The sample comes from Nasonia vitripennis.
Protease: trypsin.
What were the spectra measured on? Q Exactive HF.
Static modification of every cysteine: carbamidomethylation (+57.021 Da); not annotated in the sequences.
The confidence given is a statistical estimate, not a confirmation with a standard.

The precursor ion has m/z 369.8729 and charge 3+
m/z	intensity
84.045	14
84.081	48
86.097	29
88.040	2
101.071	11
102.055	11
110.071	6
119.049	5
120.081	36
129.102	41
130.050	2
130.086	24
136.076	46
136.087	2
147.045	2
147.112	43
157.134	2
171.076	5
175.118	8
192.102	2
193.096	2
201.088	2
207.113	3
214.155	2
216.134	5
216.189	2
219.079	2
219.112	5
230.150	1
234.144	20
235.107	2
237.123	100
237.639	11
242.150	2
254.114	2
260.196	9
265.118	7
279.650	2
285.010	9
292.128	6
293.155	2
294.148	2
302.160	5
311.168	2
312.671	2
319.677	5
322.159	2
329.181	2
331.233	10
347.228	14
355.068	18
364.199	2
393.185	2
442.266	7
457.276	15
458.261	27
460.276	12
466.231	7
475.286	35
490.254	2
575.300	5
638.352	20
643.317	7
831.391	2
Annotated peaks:
y1 +K 147.11
y2 +L 260.20
y3 +A 331.23
y4 +E 460.28
y8++ 490.25
b2++ +KK 129.10
y1-NH3 130.09
y4-H2O 442.27
b7-NH3 831.39
precursor-NH3+++ 364.20
E-H2O immonium 84.05
K-NH3 immonium 84.08
L/I immonium 86.10
D immonium 88.04
E immonium 102.06
F immonium 120.08
Shortlist:
1. KKDFEEALK [0.99]
Chemical formula: C50H82N12O16
Precursor error: -0.3 ppm
Cleavages seen: 6 of 8
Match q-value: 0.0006
Neutral mass: 1106.597 Da